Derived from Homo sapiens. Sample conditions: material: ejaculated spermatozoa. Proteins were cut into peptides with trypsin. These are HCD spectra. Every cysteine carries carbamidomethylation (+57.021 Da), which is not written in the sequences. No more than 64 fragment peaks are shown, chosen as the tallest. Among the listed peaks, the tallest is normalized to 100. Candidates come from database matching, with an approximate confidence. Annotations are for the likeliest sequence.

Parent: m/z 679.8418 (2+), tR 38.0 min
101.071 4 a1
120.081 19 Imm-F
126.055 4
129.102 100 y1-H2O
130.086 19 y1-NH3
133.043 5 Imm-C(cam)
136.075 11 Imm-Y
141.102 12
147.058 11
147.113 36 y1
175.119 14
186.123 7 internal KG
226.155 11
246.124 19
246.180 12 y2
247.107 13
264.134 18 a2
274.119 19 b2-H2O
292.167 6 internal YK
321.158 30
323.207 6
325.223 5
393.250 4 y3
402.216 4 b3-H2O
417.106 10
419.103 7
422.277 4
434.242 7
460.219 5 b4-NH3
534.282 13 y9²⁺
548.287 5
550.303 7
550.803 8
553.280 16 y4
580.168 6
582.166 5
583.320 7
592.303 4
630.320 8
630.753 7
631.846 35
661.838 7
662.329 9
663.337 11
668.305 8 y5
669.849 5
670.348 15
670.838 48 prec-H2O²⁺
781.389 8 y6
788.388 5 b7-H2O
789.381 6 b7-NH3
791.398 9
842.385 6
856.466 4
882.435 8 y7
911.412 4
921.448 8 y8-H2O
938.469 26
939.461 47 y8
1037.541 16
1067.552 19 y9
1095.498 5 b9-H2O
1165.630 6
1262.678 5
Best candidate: QYKGTLDCFVK
Confidence: 99%
PTMs: only the fixed ones
Elemental formula: C61H95N15O18S
Theoretical neutral mass: 1357.6700 Da
Error: -0.7 ppm
Matched intensity: 56%
Cleavages seen: 9 of 10
Source protein: ADP/ATP translocase 4 (SLC25A31, Q9H0C2)
Organism: Homo sapiens
Residues the ladder does not order: Q1-Y2